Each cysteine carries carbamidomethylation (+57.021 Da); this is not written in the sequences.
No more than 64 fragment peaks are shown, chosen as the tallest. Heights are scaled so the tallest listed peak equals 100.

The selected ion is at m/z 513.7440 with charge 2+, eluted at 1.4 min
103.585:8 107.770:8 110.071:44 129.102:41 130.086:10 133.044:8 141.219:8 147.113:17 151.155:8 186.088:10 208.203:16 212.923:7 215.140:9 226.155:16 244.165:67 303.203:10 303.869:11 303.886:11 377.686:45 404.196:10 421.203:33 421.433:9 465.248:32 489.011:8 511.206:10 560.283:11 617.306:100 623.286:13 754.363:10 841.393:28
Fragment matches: 147.113 (y1), 244.165 (y2), 404.196 (y3), 560.283 (y5), 617.306 (y6), 754.363 (y7), 377.686 (y7 2+), 841.393 (y8), 421.203 (y8 2+), 186.088 (b2), 623.286 (b7), 129.102 (y1-H2O), 130.086 (y1-NH3), 226.155 (y2-H2O), 110.071 (imm H), 133.044 (imm C(cam))
Candidate sequences:
1. ANSHGGVCPK [99%]
Calculated monoisotopic mass: 1025.4713 Da; Protein match: Disintegrin and metalloproteinase domain-containing protein 17 (ADAM17, P78536); Organism: Homo sapiens

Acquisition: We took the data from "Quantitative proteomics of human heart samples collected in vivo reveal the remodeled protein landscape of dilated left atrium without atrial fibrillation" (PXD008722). Origin (species): Homo sapiens. Experimental condition: material: right atrium biopsy; clinical group: mitral valve regurgitation; fraction: 6. Proteolysis was carried out with trypsin. Note that the data were acquired on Q Exactive with HCD fragmentation.